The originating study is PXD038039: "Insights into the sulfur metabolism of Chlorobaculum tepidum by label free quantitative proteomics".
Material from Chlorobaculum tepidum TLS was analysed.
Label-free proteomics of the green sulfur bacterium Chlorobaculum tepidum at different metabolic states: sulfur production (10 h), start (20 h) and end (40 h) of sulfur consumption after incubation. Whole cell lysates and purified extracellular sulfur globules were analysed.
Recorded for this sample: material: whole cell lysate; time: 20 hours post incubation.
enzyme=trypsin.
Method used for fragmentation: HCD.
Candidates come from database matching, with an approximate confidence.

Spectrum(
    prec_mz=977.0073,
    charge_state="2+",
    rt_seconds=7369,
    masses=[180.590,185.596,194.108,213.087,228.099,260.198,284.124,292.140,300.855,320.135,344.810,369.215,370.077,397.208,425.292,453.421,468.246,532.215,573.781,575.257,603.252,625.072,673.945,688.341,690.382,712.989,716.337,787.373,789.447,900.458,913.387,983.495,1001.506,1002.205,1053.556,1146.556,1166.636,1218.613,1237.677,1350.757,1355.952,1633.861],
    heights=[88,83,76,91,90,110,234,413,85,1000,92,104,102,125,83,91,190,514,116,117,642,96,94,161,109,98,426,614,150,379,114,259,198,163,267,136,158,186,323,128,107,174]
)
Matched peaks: 260.198 [y2]; 690.382 [y7]; 789.447 [y8]; 1053.556 [y10]; 1166.636 [y11]; 1237.677 [y12]; 1350.757 [y13]; 320.135 [b3]; 532.215 [b5]; 603.252 [b6]; 716.337 [b7]; 787.373 [b8]; 900.458 [b9]; 1001.506 [b10]; 468.246 [y9-NH3++]; 983.495 [b10-H2O]; 1146.556 [b11-H2O]; 573.781 [b11-H2O++]; 292.140 [a3]; 575.257 [a6]; 688.341 [a7]; 213.087 [int PD]; 284.124 [int PDA]; 397.208 [int PDAI]
Peptide call: [Gln->pyro-Glu]-QAHPDAIAITYVNSSAAIK (confident)
Mods: cyclisation to pyroglutamate on the N-terminus | Monoisotopic mass: 1952.0003 Da | Mass error: -0.2 ppm | Explained intensity: 78% | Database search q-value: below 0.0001 | Protein: Quinolinate synthase (nadA, Q8KEW2) | Position in protein: 115-133